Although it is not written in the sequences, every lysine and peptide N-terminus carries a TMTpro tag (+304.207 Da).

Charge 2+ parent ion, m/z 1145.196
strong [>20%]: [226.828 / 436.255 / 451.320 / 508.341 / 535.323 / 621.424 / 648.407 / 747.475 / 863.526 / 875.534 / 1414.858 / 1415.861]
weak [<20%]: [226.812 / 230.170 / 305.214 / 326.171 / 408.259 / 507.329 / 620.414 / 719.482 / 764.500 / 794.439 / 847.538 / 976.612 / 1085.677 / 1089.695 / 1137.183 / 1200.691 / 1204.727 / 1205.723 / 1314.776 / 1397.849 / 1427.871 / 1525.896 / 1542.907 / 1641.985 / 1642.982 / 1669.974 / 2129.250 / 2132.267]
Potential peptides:
#1 MVIVQPLDLLNQIGK	99%
Modifications: only the fixed ones
Theoretical neutral mass: 2288.3787 Da
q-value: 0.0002
From protein: Small ribosomal subunit protein uS9 (rpsI, Q6MQH4)
Species: Bdellovibrio bacteriovorus
What each peak is: 648.407: b3; 535.323: b2; 875.534: b5; 747.475: b4; 508.341: y2; 436.255: b1; 1415.861: y10 isotope; 1414.858: y10; 621.424: y3; 863.526: y5; 451.320: y1; 1089.695: y7; 305.214: intact tag; 1200.691: b8; 976.612: y6; 326.171: int PLD; 408.259: a1; 507.329: a2; 1525.896: y11-NH3; 620.414: a3; 847.538: a5; 1642.982: y12 isotope; 1542.907: y11; 1205.723: y8 isotope; 1204.727: y8; 719.482: a4; 1641.985: y12; 1085.677: b7

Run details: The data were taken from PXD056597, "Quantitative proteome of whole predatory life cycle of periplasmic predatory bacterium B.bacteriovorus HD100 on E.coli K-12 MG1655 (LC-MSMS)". The material is from Bdellovibrio bacteriovorus HD100. Recorded for this sample: strain: HD100 and K-12 MG1655; material: cell pellet; genotype: wild type; medium: Ca/HEPES buffer. Enzymatic digestion was performed using trypsin. Instrument of acquisition: Orbitrap Fusion Lumos.